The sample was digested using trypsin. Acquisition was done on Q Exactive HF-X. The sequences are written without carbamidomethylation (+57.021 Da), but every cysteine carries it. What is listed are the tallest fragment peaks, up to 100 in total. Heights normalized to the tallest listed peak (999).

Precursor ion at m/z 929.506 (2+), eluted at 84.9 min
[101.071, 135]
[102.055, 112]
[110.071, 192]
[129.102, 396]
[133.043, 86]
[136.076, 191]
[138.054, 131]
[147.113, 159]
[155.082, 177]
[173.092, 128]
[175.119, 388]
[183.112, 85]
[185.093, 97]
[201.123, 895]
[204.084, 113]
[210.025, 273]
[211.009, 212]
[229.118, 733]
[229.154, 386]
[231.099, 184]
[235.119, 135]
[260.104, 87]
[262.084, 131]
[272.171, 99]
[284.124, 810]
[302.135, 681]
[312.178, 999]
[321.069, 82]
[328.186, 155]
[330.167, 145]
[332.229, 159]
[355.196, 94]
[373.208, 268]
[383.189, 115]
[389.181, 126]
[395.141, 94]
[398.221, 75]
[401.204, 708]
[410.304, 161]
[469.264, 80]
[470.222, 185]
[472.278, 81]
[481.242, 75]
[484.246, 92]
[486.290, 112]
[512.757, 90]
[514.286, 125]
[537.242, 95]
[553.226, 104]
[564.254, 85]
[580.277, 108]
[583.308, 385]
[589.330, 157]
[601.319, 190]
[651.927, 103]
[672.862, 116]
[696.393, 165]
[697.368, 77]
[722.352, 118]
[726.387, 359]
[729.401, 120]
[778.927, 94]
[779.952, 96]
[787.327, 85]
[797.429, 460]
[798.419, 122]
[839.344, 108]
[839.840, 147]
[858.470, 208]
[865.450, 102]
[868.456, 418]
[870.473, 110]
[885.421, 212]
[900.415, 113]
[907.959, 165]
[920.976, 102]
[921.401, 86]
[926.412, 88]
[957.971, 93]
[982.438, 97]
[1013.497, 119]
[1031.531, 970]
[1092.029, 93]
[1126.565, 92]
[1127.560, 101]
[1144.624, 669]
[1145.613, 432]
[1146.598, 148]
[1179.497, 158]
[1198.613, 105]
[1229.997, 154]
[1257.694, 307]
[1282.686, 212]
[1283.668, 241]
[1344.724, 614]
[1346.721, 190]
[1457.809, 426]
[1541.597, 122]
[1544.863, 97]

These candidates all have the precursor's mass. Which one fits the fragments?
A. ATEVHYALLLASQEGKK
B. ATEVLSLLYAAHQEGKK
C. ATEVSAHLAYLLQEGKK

Candidate B, ATEVLSLLYAAHQEGKK. Matched b and y ions: 8 for A, 17 for B and 8 for C.

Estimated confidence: high
Assignments:
mz,ion
101.071,imm Q
102.055,imm E
110.071,imm H
129.102,y1-H2O
136.076,imm Y
147.113,y1
155.082,b2-H2O
173.092,b2
183.112,int. LS-H2O
201.123,int. LS
229.118,int. EV
231.099,int. TE
284.124,b3-H2O
302.135,b3
330.167,int. TEV
332.229,y3
373.208,a4
383.189,b4-H2O
401.204,b4
486.290,a5
514.286,b5
583.308,b6-H2O
589.330,y5
601.319,b6
672.862,y12^2
696.393,b7-H2O
726.387,y6
729.401,y13^2
797.429,y7
868.456,y8
1031.531,y9
1257.694,y11
1344.724,y12
1457.809,y13